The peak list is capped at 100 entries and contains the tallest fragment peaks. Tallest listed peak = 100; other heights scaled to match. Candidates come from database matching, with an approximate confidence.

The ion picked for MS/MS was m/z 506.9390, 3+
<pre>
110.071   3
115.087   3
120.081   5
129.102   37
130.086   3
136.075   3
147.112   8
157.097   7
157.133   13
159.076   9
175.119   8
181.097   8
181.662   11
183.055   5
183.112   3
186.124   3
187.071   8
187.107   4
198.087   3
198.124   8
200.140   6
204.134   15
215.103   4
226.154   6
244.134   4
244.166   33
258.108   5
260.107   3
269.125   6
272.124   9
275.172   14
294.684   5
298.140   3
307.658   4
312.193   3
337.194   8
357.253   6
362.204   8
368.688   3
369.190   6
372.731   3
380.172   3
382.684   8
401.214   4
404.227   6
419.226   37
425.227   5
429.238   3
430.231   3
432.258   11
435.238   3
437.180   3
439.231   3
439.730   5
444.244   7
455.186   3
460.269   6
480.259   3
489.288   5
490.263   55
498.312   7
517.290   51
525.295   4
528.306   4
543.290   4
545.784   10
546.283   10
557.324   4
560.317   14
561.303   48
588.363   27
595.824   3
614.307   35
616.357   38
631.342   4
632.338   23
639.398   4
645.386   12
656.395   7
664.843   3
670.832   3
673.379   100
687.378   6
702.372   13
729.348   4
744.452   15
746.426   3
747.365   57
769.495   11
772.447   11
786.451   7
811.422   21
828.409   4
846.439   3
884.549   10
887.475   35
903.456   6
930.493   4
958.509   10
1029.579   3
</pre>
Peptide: RVGFGVGVDAAAGSAGK
How sure: secure
Modifications: none | Chemical formula: C65H107N21O21 | Precursor error: +0.1 ppm | Bonds covered: 13 of 16 | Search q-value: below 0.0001 | Order taken from the database: R1-F4
Assignments: 120.081 is b2-NH3 2+ | 129.102 is y1-H2O | 130.086 is y1-NH3 | 147.112 is y1 | 157.097 is int VG | 159.076 is int SA | 186.124 is y2-H2O | 187.071 is int DA | 187.107 is y2-NH3 | 204.134 is y2 | 215.103 is int VD | 258.108 is int DAA | 272.124 is int GVD | 275.172 is y3 | 337.194 is b7 2+ | 362.204 is y4 | 401.214 is y5-H2O | 419.226 is y5 | 435.238 is b9-H2O 2+ | 444.244 is b9 2+ | 460.269 is b4 | 490.263 is y6 | 517.290 is b5 | 543.290 is y7-H2O | 561.303 is y7 | 588.363 is a6 | 614.307 is b14-NH3 2+ | 616.357 is b6 | 632.338 is y8 | 645.386 is a7 | 673.379 is b7 | 729.348 is y9-H2O | 744.452 is a8 | 747.365 is y9 | 772.447 is b8 | 846.439 is y10 | 887.475 is b9 | 903.456 is y11 | 958.509 is b10

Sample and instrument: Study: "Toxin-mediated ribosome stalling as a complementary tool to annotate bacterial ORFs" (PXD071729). Species of origin: Mycobacterium tuberculosis H37Rv. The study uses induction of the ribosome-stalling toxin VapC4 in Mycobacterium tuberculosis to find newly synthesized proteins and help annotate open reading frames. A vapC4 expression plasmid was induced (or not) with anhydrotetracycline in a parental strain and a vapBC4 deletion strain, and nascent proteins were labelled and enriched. Proteins were subjected to digestion with trypsin. Instrument = Orbitrap Eclipse.